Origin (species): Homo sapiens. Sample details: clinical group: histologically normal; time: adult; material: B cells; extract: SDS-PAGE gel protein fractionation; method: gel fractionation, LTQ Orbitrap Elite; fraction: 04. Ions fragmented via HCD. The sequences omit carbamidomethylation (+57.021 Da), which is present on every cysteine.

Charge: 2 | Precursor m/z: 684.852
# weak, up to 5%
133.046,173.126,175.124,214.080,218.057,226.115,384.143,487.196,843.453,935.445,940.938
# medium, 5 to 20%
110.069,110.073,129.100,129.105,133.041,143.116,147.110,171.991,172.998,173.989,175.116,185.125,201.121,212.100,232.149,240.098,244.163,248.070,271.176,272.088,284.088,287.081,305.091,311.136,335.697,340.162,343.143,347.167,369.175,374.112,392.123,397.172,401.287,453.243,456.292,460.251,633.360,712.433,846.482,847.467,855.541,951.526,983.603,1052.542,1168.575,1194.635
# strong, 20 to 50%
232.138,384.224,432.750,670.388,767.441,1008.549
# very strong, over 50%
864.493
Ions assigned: 175.116 -> y1+ +R; 232.138 -> y2+ +G; 347.167 -> y3+ +N(deam); 460.251 -> y4+ +L; 670.388 -> y6+ +PI; 335.697 -> y6++; 767.441 -> y7+ +P; 384.224 -> y7++; 864.493 -> y8+ +P; 432.750 -> y8++; 951.526 -> y9+ +S; 1008.549 -> y10+ +G; 1168.575 -> y11+ +C; 201.121 -> b2+ +IS; 847.467 -> y8-NH3+; 343.143 -> b3-H2O+; 487.196 -> b5-H2O+; 173.126 -> a2+; 248.070 -> int(SC); 287.081 -> int(SCG-H2O); 305.091 -> int(SCG); 392.123 -> int(SCGS); 633.360 -> int(PPPILN(deam))
Ranked matches:
- ISCGSPPPILN(deam)GR: firm, 99%
Modified residues: deamidation on N11
Chemical formula: C58H97N17O19S
Theoretical neutral mass: 1367.6867 Da
Matched intensity: 60%
Observed mass: 1367.689 Da
Residues the ladder does not order: I1-S2, P8-I9